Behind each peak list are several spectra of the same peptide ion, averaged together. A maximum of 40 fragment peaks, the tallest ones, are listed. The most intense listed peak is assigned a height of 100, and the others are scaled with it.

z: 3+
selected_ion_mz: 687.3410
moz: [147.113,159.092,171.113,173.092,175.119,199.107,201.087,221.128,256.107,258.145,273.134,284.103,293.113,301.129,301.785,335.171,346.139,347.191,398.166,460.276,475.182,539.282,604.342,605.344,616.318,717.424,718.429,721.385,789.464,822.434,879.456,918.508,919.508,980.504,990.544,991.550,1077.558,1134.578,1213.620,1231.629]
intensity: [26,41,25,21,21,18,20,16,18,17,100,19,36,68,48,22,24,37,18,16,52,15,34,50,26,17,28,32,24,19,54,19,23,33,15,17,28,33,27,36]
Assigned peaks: 147.113 [y1], 159.092 [immonium W], 171.113 [internal PT-CO], 173.092 [internal TA], 199.107 [internal PT], 201.087 [internal AE], 258.145 [y2-H2O], 273.134 [a2], 284.103 [b2-NH3], 301.129 [b2], 347.191 [y3], 460.276 [y4], 539.282 [y11++], 616.318 [y13++], 721.385 [y7], 822.434 [y8], 879.456 [y9], 980.504 [y10], 1077.558 [y11], 1134.578 [y12], 1213.620 [y13-H2O], 1231.629 [y13]
Best candidate: NWLTADGAPGPTGTGGFIAEK, confident, 99%
PTMs: none
Chemical formula: C92H138N24O30
Calculated mass: 2059.0011 Da
Share of listed intensity explained: 59%
Bond coverage: 11 of 20
Protein match: Glutathionyl-hydroquinone reductase YqjG (yqjG, P42620)
Protein's organism: Escherichia coli
Residues whose order the peaks leave open: N1-W2, L3-A8, G15-F17, A19-E20

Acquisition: The sample derives from Escherichia coli. Fragmentation was done with HCD.